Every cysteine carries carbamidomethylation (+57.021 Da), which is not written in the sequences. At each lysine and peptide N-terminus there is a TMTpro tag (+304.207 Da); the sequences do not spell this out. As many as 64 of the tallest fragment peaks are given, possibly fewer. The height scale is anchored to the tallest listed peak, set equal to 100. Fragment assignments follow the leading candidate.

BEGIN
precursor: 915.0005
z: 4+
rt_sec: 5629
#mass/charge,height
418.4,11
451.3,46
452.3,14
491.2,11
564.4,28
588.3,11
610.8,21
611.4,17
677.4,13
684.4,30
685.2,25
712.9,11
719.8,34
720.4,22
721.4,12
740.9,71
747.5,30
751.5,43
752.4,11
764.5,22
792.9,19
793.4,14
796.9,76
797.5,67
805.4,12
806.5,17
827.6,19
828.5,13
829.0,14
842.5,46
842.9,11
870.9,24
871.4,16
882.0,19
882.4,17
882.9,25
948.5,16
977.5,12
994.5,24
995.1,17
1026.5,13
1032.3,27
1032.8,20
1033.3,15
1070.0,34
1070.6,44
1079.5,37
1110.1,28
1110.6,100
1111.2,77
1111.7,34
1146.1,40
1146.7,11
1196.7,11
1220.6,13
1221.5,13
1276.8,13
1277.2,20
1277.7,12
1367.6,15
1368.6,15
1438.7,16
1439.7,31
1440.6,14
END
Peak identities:
* 451.3 = y1+
* 564.4 = y2+
* 677.4 = y3+
* 806.5 = y4+
* 1110.6 = y14++
* 740.9 = y14+++
* 1146.1 = y15++
* 491.2 = b2+
* 805.4 = b5+
* 977.5 = b7+
* 1220.6 = b10+
* 1367.6 = b11+
* 1438.7 = b12+
* 882.0 = b15++
* 1277.2 = b19++
* 452.3 = y1+ isotope
* 1368.6 = b11+ isotope
Candidate: DATNVGDEGGFAPNILEN(+0.98)KEGLELLK (weak) / DATNVGDEGGFAPN(+0.98)ILENKEGLELLK (very weak)
Too few site-determining ions to place the modification firmly.
Source protein: Alpha-enolase (ENO1, P06733)
Precursor neutral mass: 3655.973 Da

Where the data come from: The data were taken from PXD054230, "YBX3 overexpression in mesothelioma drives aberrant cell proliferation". This sample is of Homo sapiens origin. Conditions of this sample: material: cultured cells; mixed conditions: mesothelioma patient-derived cell lines 7T, 8T, 13T and healthy primary control cells. Cleaved with trypsin. The mass spectrometer used was Orbitrap Fusion Lumos, with CID as the fragmentation method. Low-resolution MS/MS; allow 0.5 m/z on fragment masses.